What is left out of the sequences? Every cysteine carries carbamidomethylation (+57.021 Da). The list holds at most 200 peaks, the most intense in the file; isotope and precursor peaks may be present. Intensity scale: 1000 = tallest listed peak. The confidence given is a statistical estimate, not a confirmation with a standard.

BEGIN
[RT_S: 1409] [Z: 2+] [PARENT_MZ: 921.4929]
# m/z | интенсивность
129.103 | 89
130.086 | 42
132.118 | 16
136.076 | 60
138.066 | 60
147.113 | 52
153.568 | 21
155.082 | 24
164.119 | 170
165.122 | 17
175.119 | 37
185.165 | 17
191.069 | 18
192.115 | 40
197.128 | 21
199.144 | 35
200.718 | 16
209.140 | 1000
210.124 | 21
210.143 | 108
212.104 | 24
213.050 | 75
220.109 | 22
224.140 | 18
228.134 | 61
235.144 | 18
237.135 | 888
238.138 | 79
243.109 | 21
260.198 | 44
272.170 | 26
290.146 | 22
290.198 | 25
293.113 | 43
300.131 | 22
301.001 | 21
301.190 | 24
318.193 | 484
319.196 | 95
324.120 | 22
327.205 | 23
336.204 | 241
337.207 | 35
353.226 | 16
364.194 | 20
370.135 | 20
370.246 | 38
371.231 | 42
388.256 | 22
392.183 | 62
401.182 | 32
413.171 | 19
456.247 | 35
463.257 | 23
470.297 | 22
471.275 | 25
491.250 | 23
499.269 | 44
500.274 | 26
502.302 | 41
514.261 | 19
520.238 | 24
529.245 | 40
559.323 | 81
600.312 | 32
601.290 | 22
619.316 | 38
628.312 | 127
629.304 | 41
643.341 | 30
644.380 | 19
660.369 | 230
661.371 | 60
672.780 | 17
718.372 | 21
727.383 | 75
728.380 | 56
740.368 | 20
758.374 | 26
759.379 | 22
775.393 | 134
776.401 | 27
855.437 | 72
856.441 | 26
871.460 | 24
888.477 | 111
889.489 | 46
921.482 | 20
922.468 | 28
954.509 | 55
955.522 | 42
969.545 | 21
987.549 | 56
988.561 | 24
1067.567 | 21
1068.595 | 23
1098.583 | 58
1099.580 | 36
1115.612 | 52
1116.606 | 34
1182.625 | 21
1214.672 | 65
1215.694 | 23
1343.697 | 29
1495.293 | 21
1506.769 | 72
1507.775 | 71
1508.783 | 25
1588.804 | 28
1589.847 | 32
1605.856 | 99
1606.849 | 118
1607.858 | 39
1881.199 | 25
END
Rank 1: HVVYEVQVLDTGNQLK
Estimated confidence: near certain
Elemental formula: C82H132N22O26; Error: +1.6 ppm; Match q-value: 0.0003; From protein: PepSY domain-containing protein (NITMOv2_2572, A0A0K2GDF8); Protein positions: 64-79; Order not fixed by the main ion series: H1-V2
What each peak is: a2 at 209.140, b2 at 237.135, b3-H2O at 318.193, b3 at 336.204, y6 at 660.369, y7 at 775.393, b5 at 628.312, y14 13C at 1606.849, y8 at 888.477, a2 13C at 210.143, y14 at 1605.856, b3-H2O 13C at 319.196, y1-H2O at 129.103, y5 at 559.323, b2 13C at 238.138, b6 at 727.383, y13 at 1506.769, b7 at 855.437, y13 13C at 1507.775, y11 at 1214.672, VYE internal at 392.183, VQ internal at 228.134, y6 13C at 661.371, Y immonium at 136.076, y10-NH3 at 1098.583, b6 13C at 728.380, y9 at 987.549, b8 at 954.509, y1 at 147.113, y10 at 1115.612, y2 at 260.198, b4 at 499.269, YE internal at 293.113, y3-NH3 at 371.231, y1-NH3 at 130.086, y4 at 502.302, y14 13C2 at 1607.858, y3-H2O at 370.246, y10-NH3 13C at 1099.580, EVQV internal at 456.247, VV internal at 199.144, b3 13C at 337.207, y10 13C at 1116.606, a5 at 600.312, TGNQ internal at 401.182, y6-NH3 at 643.341, y12 at 1343.697, y14-NH3 at 1588.804, y7 13C at 776.401, b7 13C at 856.441, b4 13C at 500.274, y7-NH3 at 758.374, y13 13C2 at 1508.783, a4 at 471.275, YEVQ internal at 520.238, y8-NH3 at 871.460, VVYE internal at 491.250, VQV internal at 327.205, y3 at 388.256, y7-NH3 13C at 759.379, GNQ internal at 300.131, NQ internal at 243.109, b10 at 1182.625, y9-H2O at 969.545

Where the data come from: The sample originates from Nitrospira moscoviensis. Recorded for this sample: strain: M-1; genome: NZ_CP011801.1; material: cells; medium: NOB mineral salts medium with nitrite; setting: membrane bioreactor, steady state; extract: membrane protein fraction (DDM solubilised). Peptides were produced with trypsin as the protease. Analysis was carried out on Q Exactive.